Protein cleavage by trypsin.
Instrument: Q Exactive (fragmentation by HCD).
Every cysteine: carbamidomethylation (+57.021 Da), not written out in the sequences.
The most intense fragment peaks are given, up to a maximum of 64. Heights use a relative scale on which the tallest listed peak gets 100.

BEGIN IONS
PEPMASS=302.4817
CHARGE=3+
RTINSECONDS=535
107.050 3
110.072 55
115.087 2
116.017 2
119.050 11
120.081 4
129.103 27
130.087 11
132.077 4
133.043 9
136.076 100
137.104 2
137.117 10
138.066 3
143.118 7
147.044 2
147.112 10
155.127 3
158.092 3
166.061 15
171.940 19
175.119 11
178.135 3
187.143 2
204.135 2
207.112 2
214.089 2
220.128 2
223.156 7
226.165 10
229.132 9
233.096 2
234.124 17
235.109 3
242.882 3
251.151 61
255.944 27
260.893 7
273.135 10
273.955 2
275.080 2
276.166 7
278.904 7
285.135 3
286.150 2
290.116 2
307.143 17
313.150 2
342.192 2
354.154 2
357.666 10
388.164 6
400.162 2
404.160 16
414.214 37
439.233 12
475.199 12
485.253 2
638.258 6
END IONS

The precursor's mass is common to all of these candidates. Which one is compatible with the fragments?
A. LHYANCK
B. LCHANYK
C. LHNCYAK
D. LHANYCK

A, peptide LHYANCK. In terms of matched b and y ions, the counts are 5 for A, 1 for B, 2 for C and 3 for D.

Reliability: fairly confident, 95%
Peaks accounted for:
110.072: imm(H)
129.103: y1-H2O
130.087: y1-NH3
133.043: imm(C(cam))
136.076: imm(Y)
147.112: y1
207.112: internal YA-CO
223.156: a2
234.124: b4-H2O^2
235.109: internal YA
251.151: b2
275.080: internal NC
290.116: y2-NH3
307.143: y2
388.164: y6-NH3^2
404.160: y3-NH3
414.214: b3
475.199: y4-NH3
485.253: b4
638.258: y5-NH3